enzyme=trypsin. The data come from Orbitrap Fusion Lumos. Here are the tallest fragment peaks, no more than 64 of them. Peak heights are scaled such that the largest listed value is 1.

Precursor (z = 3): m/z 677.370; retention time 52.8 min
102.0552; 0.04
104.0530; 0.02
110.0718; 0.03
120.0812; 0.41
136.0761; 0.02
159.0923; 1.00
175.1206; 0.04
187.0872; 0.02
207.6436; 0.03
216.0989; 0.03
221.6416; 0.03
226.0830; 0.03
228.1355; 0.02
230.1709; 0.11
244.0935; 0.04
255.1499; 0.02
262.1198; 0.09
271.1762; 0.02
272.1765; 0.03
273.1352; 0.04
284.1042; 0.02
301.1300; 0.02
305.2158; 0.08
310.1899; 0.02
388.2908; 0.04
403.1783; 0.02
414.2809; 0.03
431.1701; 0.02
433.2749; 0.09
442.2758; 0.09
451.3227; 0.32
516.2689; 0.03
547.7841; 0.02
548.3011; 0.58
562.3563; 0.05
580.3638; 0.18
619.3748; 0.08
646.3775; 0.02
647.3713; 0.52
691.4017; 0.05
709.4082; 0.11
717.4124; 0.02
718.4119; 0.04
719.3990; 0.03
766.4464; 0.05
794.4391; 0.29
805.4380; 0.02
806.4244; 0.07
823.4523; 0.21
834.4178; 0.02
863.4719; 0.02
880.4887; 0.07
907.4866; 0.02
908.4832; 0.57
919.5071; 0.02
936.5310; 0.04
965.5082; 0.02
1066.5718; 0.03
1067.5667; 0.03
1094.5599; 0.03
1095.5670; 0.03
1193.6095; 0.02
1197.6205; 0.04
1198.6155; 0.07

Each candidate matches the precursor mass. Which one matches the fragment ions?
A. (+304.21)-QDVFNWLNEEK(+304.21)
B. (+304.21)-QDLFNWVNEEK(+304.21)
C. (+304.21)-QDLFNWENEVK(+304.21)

A

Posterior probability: 0.99
Peak labels: Imm-E at 102.0552; Imm-F at 120.0812; Imm-W at 159.0923; int. NE-CO at 216.0989; int. NE-H2O at 226.0830; int. LN at 228.1355; int. NE at 244.0935; int. FN at 262.1198; int. NW-CO at 273.1352; int. NW at 301.1300; whole tag at 305.2158; b1 at 433.2749; y1 at 451.3227; b2 at 548.3011; y2-H2O at 562.3563; y2 at 580.3638; a3 at 619.3748; b3 at 647.3713; y3-H2O at 691.4017; y3 at 709.4082; a4 at 766.4464; b4 at 794.4391; y4-H2O at 805.4380; y4-NH3 at 806.4244; y4 at 823.4523; a5 at 880.4887; b5 at 908.4832; y5-NH3 at 919.5071; y5 at 936.5310; a6 at 1066.5718; a6 iso1 at 1067.5667; b6 at 1094.5599; b6 iso1 at 1095.5670